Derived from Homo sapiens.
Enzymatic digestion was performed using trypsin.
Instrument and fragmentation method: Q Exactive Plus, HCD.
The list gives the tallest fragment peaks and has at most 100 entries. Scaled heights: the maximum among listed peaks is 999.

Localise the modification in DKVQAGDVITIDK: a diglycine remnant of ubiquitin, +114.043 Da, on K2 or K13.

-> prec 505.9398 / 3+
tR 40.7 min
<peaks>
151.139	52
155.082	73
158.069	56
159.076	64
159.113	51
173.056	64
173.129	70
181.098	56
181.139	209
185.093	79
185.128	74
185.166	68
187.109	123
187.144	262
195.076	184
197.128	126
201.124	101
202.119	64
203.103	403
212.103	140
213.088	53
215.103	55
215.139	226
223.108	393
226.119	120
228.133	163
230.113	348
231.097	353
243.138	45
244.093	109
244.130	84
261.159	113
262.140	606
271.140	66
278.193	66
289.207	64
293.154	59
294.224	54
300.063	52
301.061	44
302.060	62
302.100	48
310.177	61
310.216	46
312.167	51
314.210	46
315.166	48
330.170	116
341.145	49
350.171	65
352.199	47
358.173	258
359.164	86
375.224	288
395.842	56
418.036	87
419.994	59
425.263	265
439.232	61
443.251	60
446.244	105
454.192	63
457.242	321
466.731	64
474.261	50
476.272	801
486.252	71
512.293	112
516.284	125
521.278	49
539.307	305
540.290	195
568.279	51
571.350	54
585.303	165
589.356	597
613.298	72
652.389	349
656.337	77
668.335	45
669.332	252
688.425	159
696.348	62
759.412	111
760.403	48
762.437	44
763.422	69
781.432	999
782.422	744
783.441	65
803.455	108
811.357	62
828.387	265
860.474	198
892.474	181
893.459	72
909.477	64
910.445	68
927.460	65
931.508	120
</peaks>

The site of modification is K2; the peptide is DK[+114.0429]VQAGDVITIDK. K2 accounts for y2 at 262.140, y4 at 476.272 and y5 at 589.356, which K13 cannot do.

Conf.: near certain, 99%
Peak labels: 244.093 internal-AGD, 244.130 y2-H2O, 262.140 y2, 293.154 b4^2, 314.210 internal-VIT, 341.145 b2-NH3, 358.173 b2, 375.224 y3, 439.232 b3-H2O, 443.251 internal-ITID, 457.242 b3, 476.272 y4, 521.278 y10-H2O^2, 568.279 b4-NH3, 571.350 y5-H2O, 585.303 b4, 589.356 y5, 656.337 b5, 688.425 y6, 803.455 y7, 811.357 b7-NH3, 828.387 b7, 860.474 y8, 927.460 b8, 931.508 y9